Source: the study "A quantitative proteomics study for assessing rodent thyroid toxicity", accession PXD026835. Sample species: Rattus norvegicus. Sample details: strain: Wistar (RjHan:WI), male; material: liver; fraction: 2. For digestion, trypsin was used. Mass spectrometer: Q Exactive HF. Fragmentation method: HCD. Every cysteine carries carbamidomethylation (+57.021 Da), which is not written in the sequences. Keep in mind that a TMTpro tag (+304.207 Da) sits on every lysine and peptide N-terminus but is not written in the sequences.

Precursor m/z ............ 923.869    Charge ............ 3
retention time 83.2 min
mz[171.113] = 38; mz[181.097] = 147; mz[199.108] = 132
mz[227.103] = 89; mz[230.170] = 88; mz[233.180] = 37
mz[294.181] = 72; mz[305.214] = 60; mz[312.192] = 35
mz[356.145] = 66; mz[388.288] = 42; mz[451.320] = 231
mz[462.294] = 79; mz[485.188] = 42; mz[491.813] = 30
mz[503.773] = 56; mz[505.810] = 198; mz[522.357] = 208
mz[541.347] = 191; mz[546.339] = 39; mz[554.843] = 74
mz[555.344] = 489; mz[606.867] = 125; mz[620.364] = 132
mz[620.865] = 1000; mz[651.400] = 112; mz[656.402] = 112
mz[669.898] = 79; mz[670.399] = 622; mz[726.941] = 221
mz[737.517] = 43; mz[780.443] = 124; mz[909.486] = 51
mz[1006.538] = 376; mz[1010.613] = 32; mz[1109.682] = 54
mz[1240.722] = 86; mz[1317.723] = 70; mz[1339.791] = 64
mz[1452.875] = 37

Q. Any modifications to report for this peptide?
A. No modification to report.

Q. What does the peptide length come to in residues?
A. Its length is 17 residues.

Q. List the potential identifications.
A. KGESVMVLPTLPEEEAK 99%

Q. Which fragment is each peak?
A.
171.113 → int. PT-CO
181.097 → int. PT-H2O
199.108 → int. PT
227.103 → int. PE
294.181 → int. LPT-H2O
305.214 → intact tag
312.192 → int. LPT
356.145 → int. PEE
451.320 → y1
462.294 → b3++
485.188 → int. PEEE
503.773 → y6++
505.810 → b4++
522.357 → y2
546.339 → b5-H2O++
555.344 → b5++
620.865 → b6++
651.400 → y3
670.399 → b7++
726.941 → b8++
737.517 → b1
780.443 → y4
909.486 → y5
1006.538 → y6
1010.613 → b4
1109.682 → b5
1240.722 → b6
1317.723 → y9
1339.791 → b7
1452.875 → b8

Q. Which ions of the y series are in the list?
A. y1, y2, y3, y4, y5, y6 and y9.

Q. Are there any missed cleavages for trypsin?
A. 1 missed, following K1.